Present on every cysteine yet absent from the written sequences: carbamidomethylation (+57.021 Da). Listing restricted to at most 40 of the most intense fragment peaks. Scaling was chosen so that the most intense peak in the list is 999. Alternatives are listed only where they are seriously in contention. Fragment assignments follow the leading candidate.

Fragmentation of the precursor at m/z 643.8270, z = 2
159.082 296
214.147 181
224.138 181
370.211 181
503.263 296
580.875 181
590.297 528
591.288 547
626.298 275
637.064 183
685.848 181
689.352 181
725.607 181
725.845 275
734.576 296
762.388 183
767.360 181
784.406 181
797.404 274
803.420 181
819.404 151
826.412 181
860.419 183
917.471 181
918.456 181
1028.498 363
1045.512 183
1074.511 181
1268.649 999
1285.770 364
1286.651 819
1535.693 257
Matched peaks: 1286.65 -> precursor, 590.30 -> y5, 1028.50 -> y10-NH3, 503.26 -> y4, 860.42 -> y8, 1045.51 -> y10, 224.14 -> b2-H2O, 370.21 -> b3, 689.35 -> y6, 767.36 -> b8-NH3, 784.41 -> b8, 803.42 -> y7
Call: QLQGGNVSPVCK
Confidence: 99%
PTMs: only the fixed ones
Intensity explained: 38%
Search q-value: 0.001
Observed mass: 1285.639 Da
Residues the ladder does not order: Q1-L2, P9-K12

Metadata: Sample from Opisthorchis viverrini. The study characterises the proteome of the larger extracellular vesicles (microvesicles pelleting at 15,000 g) released by the liver fluke Opisthorchis viverrini. Vesicles were split into surface-exposed peptides, luminal cargo and membrane-associated proteins, and each fraction was analysed by LC-MS/MS. Experimental condition: material: extracellular vesicles pelleting at 15,000 g (microvesicles); extract: EV cargo (luminal) proteins. The digestion used trypsin. Instrument used: TripleTOF 6600.